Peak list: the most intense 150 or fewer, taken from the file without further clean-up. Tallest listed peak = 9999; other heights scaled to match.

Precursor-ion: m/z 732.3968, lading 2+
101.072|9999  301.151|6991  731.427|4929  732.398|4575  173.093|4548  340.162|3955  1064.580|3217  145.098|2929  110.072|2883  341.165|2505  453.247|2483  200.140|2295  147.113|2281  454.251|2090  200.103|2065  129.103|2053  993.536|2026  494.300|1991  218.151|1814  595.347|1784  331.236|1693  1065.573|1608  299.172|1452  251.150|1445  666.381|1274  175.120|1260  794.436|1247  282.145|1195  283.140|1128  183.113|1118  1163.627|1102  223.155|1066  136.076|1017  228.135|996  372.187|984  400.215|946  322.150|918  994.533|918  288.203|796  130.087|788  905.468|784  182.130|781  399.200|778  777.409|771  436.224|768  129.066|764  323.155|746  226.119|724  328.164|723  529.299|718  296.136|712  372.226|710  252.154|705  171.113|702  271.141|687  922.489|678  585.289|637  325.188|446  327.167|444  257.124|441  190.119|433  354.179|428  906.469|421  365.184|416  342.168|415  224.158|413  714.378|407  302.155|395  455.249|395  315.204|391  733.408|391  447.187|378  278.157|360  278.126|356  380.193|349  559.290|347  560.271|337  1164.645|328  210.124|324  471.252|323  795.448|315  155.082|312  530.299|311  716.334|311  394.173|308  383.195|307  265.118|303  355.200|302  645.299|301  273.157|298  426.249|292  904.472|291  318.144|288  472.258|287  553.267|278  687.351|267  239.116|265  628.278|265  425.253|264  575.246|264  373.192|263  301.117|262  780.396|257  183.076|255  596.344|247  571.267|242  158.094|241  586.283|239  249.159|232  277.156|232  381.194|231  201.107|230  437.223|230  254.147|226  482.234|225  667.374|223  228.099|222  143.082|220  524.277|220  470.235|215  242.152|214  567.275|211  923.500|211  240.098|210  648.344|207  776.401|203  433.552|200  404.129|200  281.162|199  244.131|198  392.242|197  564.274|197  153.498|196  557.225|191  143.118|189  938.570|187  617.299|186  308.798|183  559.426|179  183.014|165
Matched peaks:
- y1 +K, 147.113
- y2 +A, 218.151
- y3 +L, 331.236
- y4 +Y, 494.300
- y5 +T, 595.347
- y6 +A, 666.381
- y7 +Q, 794.436
- y8 +Q, 922.489
- y9 +A, 993.536
- y10 +A, 1064.580
- y11 +V, 1163.627
- b2 +TA, 173.093
- b3 +Q, 301.151
- b4 +V, 400.215
- b5 +A, 471.252
- y1-18, 129.103
- y1-17, 130.087
- y2-18, 200.140
- y7-17, 777.409
- y8-18, 904.472
- y8-17, 905.468
- b2-18, 155.082
- b3-18, 283.140
- b4-17, 383.195
- b5-18, 453.247
- b6-18, 524.277
- b8-18, 780.396
- a2, 145.098
- a3, 273.157
- a4, 372.226
- p^2, 732.398
- internal-AA, 143.082
- internal-VA-28, 143.118
- internal-VA, 171.113
- internal-AQ, 200.103
- internal-QV, 228.135
- internal-VAA, 242.152
- internal-YL-28, 249.159
- internal-QQ, 257.124
- internal-TY, 265.118
- internal-AAQ, 271.141
- internal-YL, 277.156
- internal-AQV, 299.172
- internal-AQQ, 328.164
- internal-AAQQ, 399.200
- Q immonium, 101.072
- Y immonium, 136.076
- internal-AQ iso1, 201.107
- b3 iso1, 302.155
- y8-17 iso1, 906.469
- y8 iso1, 923.500
- y9 iso1, 994.533
Proposed peptide: TAQVAAQQATYLAK (prob. 99%)
Formula: C64H106N18O21
Calculated mass: 1462.7780 Da
Mass error: +0.7 ppm
Bonds covered: 12 of 13
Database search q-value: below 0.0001
Protein match: Pyridine nucleotide-disulfide oxidoreductase (ndi-1, Q7RXQ5)
Stretches of unproven order: T1-A2

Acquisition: Source organism: Neurospora crassa. Sample details: strain: FGSC 2489; genotype: wild type; medium: Vogel's salts, pre-grown on 2% sucrose; treatment: cellobiose; dose: 0.5%; time: 2 minute. Proteins were cut into peptides with trypsin. Which instrument? Q Exactive.